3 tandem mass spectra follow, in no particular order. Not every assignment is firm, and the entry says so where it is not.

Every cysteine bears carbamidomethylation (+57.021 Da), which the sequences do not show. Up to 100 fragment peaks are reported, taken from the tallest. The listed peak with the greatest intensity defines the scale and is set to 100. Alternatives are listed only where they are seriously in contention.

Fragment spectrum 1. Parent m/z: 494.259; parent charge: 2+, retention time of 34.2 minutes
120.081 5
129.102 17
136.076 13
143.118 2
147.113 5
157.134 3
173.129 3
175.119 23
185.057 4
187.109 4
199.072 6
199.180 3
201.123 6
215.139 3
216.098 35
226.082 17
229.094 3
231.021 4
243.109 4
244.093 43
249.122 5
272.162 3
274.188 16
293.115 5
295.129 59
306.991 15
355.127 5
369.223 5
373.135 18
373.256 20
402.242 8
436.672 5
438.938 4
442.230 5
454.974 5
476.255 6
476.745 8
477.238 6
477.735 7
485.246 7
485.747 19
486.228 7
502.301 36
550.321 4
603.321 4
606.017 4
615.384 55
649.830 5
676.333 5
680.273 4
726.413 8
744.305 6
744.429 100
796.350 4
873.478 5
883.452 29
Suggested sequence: N[+0.9840]QELEVVR, 0.60; or NQ[+0.9840]ELEVVR, 0.40
Positional isomers that this scan does not fully resolve.
Protein's organism: Homo sapiens
Precursor neutral mass: 986.503 Da
Fragment assignments for the leading candidate:
175.119  y1
216.098  a2
226.082  b2-H2O
244.093  b2
274.188  y2
355.127  b3-H2O
373.135  b3
373.256  y3
485.747  prec-NH3^2
502.301  y4
615.384  y5
726.413  y6-H2O
744.429  y6

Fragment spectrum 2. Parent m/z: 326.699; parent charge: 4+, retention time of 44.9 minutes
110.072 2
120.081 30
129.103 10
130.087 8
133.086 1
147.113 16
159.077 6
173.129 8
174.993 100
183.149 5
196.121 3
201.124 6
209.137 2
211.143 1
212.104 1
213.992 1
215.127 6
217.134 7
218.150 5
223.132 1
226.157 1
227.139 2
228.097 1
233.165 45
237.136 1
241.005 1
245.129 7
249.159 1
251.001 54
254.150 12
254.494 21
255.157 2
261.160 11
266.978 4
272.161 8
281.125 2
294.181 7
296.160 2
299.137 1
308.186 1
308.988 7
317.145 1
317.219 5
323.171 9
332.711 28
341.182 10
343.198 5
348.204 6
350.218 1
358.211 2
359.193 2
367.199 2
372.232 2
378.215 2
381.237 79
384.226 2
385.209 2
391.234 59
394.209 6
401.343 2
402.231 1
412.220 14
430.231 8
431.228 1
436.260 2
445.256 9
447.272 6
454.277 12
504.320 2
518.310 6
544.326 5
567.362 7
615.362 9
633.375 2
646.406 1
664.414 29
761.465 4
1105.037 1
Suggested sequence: ASLASLPPLHVAK, 0.99
Protein's organism: Homo sapiens
Precursor neutral mass: 1302.767 Da
Fragment assignments:
110.072  imm H
129.103  y1-H2O
130.087  y1-NH3
147.113  y1
159.077  b2
201.124  y2-NH3
218.150  y2
254.150  b3-H2O
254.494  y7^3
272.161  b3
317.219  y3
332.711  y6^2
343.198  b4
348.204  internal PLH
350.218  internal LHV
359.193  internal SLAS
381.237  y7^2
412.220  b5-H2O
430.231  b5
445.256  internal PPLH
447.272  internal PLHV
454.277  y4
518.310  internal PLHVA
544.326  internal PPLHV
567.362  y5
615.362  internal PPLHVA
664.414  y6
761.465  y7

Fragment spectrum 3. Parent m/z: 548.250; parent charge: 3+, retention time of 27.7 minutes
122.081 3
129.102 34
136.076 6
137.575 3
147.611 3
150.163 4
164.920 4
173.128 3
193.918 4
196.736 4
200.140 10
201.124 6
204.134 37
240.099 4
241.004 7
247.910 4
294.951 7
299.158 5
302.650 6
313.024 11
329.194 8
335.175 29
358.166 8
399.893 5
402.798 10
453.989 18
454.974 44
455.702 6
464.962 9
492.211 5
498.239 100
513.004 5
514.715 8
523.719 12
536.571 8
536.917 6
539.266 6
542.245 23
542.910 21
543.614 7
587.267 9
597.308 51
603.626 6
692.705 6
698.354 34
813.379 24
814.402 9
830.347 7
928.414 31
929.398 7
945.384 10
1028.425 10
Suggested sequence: AKEEQ[+0.9840]QDDTVYMGK, 0.95
Protein's organism: Homo sapiens
Precursor neutral mass: 1641.728 Da
Fragment assignments:
129.102  y1-H2O
136.076  imm Y
173.128  internal TV-CO
200.140  b2
201.124  internal TV
204.134  y2
299.158  y5^2
335.175  y3
358.166  b6^2
455.702  y8-H2O^2
498.239  y4
514.715  b9-H2O^2
523.719  b9^2
542.245  prec-H2O^3
587.267  b5
597.308  y5
698.354  y6
813.379  y7
830.347  b7
928.414  y8
945.384  b8
1028.425  b9-H2O

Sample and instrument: The sample under study is from Homo sapiens. The protein sample was treated with trypsin for digestion. How were the ions fragmented? By HCD.